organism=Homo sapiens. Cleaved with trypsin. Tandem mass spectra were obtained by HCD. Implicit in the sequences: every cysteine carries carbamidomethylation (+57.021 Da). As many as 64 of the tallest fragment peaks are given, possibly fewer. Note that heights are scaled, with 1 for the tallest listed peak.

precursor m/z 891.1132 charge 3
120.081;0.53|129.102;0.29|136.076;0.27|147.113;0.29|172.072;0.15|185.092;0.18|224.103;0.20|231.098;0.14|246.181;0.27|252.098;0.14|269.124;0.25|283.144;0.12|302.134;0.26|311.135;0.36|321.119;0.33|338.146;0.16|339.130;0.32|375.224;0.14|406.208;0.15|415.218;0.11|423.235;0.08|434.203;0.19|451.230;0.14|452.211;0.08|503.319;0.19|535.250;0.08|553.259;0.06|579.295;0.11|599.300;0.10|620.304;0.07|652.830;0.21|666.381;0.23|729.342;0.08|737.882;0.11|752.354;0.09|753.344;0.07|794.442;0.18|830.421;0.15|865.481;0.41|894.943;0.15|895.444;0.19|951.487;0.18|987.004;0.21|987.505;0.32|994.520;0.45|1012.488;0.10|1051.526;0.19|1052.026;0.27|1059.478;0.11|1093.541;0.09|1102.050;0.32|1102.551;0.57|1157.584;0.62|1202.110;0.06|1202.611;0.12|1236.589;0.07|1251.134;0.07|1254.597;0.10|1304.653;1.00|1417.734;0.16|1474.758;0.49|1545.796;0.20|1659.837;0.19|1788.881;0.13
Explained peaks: 1304.653: y10 | 1157.584: y9 | 1102.551: y19²⁺ M+1 | 120.081: immonium F | 1474.758: y12 | 994.520: y8 | 865.481: y7 | 1102.050: y19²⁺ | 987.505: y17²⁺ M+1 | 339.130: b4-NH3 | 129.102: y1-H2O | 147.113: y1 | 136.076: immonium Y | 246.181: y2 | 1052.026: y18²⁺ M+1 | 302.134: TEA internal | 269.124: b3 | 666.381: y5 | 652.830: y10²⁺ | 987.004: y17²⁺ | 1545.796: y13 | 1659.837: y14 | 1051.526: y18²⁺ | 503.319: y4 | 895.444: y15²⁺ M+1 | 951.487: y16²⁺ | 185.092: PS internal | 794.442: y6 | 1417.734: y11 | 338.146: b4-H2O | 172.072: b2 | 830.421: y14²⁺ | 894.943: y15²⁺ | 252.098: b3-NH3 | 451.230: b5-H2O | 231.098: TE internal | 375.224: y3 | 1788.881: y15 | 1202.611: y21²⁺ M+1 | 579.295: y9²⁺ | 415.218: LTEA internal | 737.882: y12²⁺ | 599.300: PSLTEA internal | 1254.597: b13 | 1012.488: b10 | 1093.541: y19-NH3²⁺ | 752.354: b8-H2O | 452.211: b5-NH3 | 1236.589: b13-H2O | 753.344: b8-NH3 | 553.259: b6-NH3 | 1202.110: y21²⁺
Proposed peptide: NGPSLTEALENAGIFYEAQYKEVK
ID confidence: high
PTMs: none
Monoisotopic mass: 2670.3177 Da
Mass error: +0.0 ppm
Bonds covered: 21 of 23
Source protein: Regulation of nuclear pre-mRNA domain-containing protein 2 (RPRD2, Q5VT52)
Position in protein: 263-286
Precursor neutral mass: 2670.318 Da
Order taken from the database: N1-G2, S4-L5